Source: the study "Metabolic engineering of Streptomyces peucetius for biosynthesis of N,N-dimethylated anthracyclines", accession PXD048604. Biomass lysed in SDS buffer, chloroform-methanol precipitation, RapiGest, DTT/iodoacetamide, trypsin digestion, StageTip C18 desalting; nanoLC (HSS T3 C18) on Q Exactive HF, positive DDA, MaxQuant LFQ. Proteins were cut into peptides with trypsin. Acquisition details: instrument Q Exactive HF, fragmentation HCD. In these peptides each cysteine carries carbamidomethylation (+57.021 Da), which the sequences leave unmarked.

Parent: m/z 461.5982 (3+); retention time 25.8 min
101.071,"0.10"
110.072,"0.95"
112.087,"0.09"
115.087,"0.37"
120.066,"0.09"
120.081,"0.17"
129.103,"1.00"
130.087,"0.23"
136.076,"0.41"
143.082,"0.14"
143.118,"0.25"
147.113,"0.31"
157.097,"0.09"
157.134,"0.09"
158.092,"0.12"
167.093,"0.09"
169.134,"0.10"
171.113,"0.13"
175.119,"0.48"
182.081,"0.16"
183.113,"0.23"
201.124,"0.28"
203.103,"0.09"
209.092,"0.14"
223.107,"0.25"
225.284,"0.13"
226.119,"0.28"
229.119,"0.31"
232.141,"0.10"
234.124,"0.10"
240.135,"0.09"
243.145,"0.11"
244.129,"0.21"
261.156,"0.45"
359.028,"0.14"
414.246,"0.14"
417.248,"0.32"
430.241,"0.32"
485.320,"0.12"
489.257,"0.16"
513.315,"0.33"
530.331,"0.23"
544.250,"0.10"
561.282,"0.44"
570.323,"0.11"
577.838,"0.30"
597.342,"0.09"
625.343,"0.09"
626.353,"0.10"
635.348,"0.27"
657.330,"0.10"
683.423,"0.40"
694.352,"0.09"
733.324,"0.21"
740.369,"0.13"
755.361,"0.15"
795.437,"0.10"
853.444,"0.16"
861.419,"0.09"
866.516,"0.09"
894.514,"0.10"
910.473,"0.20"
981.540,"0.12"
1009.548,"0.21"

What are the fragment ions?
immonium Q (101.071), immonium R-NH3 (112.087), y1-H2O (129.103), y1-NH3 (130.087), y1 (147.113), a2 (201.124), b2 (229.119), y2-H2O (243.145), y2-NH3 (244.129), y2 (261.156), y4 (417.248), y5 (530.331), y11++ (577.838), y12++ (635.348), b6 (657.330)

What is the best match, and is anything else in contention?
IDSGRQPVIGVNK
Confidence: very high, 99%

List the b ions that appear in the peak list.
b2 and b6.

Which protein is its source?
methylmalonyl-CoA mutase (scpA, A0ABY6I019), residues 460 to 472.

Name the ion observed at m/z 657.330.
m/z 657.330 corresponds to b6, i.e. the first 6 residues (IDSGRQ), charge 1+.

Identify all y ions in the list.
y1, y2, y4, y5, y11 and y12.